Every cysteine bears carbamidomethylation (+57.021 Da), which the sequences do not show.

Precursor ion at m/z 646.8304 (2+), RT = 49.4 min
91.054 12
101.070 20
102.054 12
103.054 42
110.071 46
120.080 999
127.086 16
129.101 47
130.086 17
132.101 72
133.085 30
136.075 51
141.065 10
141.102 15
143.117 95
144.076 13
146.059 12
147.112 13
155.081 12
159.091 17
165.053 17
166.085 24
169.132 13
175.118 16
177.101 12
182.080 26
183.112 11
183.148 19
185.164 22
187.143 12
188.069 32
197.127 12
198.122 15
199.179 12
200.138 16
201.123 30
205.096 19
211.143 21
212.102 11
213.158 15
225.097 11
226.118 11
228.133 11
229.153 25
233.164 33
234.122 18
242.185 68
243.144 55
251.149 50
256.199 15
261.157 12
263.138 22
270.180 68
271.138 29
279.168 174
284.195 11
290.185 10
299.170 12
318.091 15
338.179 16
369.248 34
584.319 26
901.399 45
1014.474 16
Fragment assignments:
y1 +L	132.101
y2 +F	279.168
b2 +LH	251.149
b3 +S	338.179
b5 +FV	584.319
b8 +SDD	901.399
b9 +I	1014.474
y2-18	261.157
int(HS)	225.097
int(SDD)	318.091
imm. H	110.071
imm. F	120.080
Rank 1: LHSFVSDDIFL (0.99)
PTMs: none
Chemical formula: C61H89N13O18
Precursor mass error: +1.1 ppm
Intensity explained: 55%
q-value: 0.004
Cleavage: one end was not made by the enzyme
Residues whose order the peaks leave open: L1-H2, F4-V5, S6-D8

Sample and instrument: Cleaved with trypsin. Fragmentation: HCD.